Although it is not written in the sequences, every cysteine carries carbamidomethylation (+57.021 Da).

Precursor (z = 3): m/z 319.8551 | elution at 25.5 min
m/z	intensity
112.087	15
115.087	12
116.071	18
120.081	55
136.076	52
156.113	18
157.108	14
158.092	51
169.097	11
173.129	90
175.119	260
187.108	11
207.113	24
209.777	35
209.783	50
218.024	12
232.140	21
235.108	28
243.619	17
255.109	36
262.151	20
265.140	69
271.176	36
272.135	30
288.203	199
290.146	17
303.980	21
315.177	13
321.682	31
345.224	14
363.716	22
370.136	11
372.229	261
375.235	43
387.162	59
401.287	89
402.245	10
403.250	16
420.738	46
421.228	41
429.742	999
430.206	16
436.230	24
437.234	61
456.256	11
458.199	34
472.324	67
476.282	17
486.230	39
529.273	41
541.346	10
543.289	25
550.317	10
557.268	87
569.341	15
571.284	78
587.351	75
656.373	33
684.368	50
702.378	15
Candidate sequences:
- AEREALLR (prob. 40%)
- KENNALLR (prob. 25%)
- ERAEALIR (prob. 10%)
Neutral mass: 956.543 Da
Identified fragments under the best match: 112.087: R-NH3 immonium, 157.108: y1-H2O, 158.092: y1-NH3, 175.119: y1, 235.108: b4-NH3++, 243.619: b4++, 271.176: y2-NH3, 288.203: y2, 401.287: y3, 472.324: y4, 486.230: b4, 529.273: a5, 557.268: b5

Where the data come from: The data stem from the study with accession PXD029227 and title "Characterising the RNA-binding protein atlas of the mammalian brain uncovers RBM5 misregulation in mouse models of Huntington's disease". Biological source: Mus musculus. Sample conditions: material: brain hemisphere dissociated cells; genotype: wild type (R6/2 littermate); treatment: not cross-linked; extract: oligo(dT) pull-down of RNA-bound peptides; method: Q Exactive HF, C18 nanoLC, DDA. Proteins were digested with trypsin. The experiment used HCD for fragmentation.